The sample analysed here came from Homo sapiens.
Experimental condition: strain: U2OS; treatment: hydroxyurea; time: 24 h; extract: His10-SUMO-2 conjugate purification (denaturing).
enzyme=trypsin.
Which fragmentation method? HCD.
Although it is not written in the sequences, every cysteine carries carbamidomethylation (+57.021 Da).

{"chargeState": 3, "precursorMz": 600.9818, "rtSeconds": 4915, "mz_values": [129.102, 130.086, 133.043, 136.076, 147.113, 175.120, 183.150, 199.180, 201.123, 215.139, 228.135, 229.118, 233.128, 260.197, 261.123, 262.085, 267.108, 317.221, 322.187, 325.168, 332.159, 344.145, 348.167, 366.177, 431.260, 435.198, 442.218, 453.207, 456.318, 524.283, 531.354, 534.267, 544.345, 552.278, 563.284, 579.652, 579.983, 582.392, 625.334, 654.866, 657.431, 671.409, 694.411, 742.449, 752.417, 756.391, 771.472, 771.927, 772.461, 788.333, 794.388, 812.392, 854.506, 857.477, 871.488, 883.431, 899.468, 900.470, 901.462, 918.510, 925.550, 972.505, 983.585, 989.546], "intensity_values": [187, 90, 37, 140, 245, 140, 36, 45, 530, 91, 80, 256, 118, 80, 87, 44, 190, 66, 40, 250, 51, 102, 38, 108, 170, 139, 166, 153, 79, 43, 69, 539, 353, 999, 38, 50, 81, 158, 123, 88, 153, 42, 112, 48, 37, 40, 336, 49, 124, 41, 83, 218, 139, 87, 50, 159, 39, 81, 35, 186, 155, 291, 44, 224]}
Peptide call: HEVSVPYAM(+15.99)NLLNGIK - 99%
Modified residues: oxidation on M9; Precursor mass error: -0.2 ppm; Share of listed intensity explained: 77%
Marked peaks:
mz,ion
129.102,y1-H2O
130.086,y1-NH3
136.076,imm Y
147.113,y1
201.123,int(EV-CO)
228.135,int(NL)
229.118,int(EV)
233.128,int(PY-CO)
260.197,y2
261.123,int(PY)
262.085,int(M(+15.99)N)
267.108,b2
317.221,y3
325.168,b6^2+
332.159,int(PYA)
348.167,b3-H2O
366.177,b3
431.260,y4
435.198,b4-H2O
442.218,b8^2+
453.207,b4
524.283,a5
534.267,b5-H2O
544.345,y5
552.278,b5
579.652,precursor-CH4SO^3+
579.983,precursor-CH4SO^3+ M+1
625.334,y11^2+
657.431,y6
771.472,y7
794.388,b7-H2O
812.392,b7
854.506,y8-CH4SO
883.431,b8
918.510,y8
925.550,y9-CH4SO
989.546,y9